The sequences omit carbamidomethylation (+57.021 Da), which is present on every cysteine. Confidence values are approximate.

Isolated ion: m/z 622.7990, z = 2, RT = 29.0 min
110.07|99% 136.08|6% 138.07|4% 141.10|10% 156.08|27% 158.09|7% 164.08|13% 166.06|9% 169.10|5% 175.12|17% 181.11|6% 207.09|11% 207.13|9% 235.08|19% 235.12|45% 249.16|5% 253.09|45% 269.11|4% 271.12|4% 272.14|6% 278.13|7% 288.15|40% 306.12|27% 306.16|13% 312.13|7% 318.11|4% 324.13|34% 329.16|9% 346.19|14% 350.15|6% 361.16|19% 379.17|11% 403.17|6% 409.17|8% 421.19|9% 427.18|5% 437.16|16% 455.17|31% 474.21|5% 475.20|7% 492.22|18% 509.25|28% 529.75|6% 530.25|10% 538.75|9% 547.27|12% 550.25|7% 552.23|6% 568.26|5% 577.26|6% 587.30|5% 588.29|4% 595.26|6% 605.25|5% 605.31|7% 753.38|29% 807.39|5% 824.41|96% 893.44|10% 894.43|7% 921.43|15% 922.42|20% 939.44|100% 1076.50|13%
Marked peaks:
175.12,y1
346.19,y3
509.25,y4
753.38,y6
824.41,y7
939.44,y8
1076.50,y9
538.75,y9++
169.10,b2
306.16,b3
421.19,b4
492.22,b5
158.09,y1-NH3
272.14,y2-NH3
329.16,y3-NH3
605.31,y5-NH3
807.39,y7-NH3
922.42,y8-NH3
530.25,y9-NH3++
288.15,b3-H2O
403.17,b4-H2O
474.21,b5-H2O
475.20,b5-NH3
605.25,b6-H2O
141.10,a2
207.13,PH-CO internal
235.12,PH internal
253.09,HN(+0.98) internal
318.11,N(+0.98)AM internal
324.13,HN(+0.98)A internal
350.15,PHN(+0.98) internal
455.17,HN(+0.98)AM internal
552.23,PHN(+0.98)AM internal
110.07,immonium H
136.08,immonium Y
Assignment: APHN(+0.98)AMLYGNR
Confidence: almost certain
Alternatives: none close
Mods: deamidation on N4
Monoisotopic mass: 1243.5768 Da
Precursor error: +5.3 ppm
Intensity explained: 73%
Bond coverage: 7 of 10
Species: Homo sapiens
Residues the ladder does not order: A1-P2, M6-L7, G9-N10

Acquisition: The specimen is from Homo sapiens. Digestion enzyme: trypsin. Precursor fragmentation: HCD.